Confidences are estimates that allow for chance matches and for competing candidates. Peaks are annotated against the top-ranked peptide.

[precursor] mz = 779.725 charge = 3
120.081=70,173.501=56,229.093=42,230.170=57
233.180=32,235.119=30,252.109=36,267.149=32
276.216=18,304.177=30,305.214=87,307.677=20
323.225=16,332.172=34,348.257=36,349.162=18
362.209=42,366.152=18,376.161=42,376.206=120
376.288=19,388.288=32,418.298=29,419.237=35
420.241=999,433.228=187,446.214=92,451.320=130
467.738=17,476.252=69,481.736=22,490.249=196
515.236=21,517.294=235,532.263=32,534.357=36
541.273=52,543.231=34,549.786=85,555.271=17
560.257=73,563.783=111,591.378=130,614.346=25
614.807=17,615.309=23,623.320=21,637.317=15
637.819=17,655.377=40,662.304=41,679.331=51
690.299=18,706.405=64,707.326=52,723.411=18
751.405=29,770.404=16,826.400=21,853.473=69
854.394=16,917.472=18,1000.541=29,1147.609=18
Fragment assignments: 451.320 y1 | 655.377 y3 | 770.404 y4 | 917.472 y5 | 420.241 b1 | 517.294 b2 | 614.346 b3 | 751.405 b4 | 376.206 b4²⁺ | 433.228 b5²⁺ | 490.249 b6²⁺ | 563.783 b7²⁺ | 637.317 b8²⁺ | 534.357 y2-CH4SO | 591.378 y3-CH4SO | 706.405 y4-CH4SO | 853.473 y5-CH4SO | 1000.541 y6-CH4SO | 1147.609 y7-CH4SO | 481.736 b6-NH3²⁺ | 555.271 b7-NH3²⁺ | 723.411 a4 | 229.093 int NN | 235.119 int PH | 252.109 int HN | 332.172 int PPH | 349.162 int PHN | 366.152 int HNN | 376.161 int NNF | 446.214 int PPHN | 560.257 int PPHNN | 707.326 int PPHNNF | 120.081 immonium F | 305.214 intact tag | 637.819 b8²⁺ iso1
Best match: [+304.2071]-DPPHNNFFFFDGM[+15.9949]K[+304.2071]
Probability correct: 0.99
Runners-up: none close
Chemical formula: C97[13C]14H155N21[15N]4O28S
Calculated monoisotopic mass: 2336.1545 Da
Explained intensity: 76%
Bonds covered: 12 of 13
Protein: SUMO-activating enzyme subunit 1 (Sae1, Q6AXQ0)
Residues: 325-338
Protein's organism: Rattus norvegicus
Precursor neutral mass: 2336.153 Da
Residues the ladder does not order: G12-M13

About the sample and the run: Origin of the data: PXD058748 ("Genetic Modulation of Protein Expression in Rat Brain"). The sample comes from Rattus norvegicus. Sample conditions: material: whole brain. Protease: trypsin. Acquisition details: instrument Orbitrap Fusion, fragmentation HCD.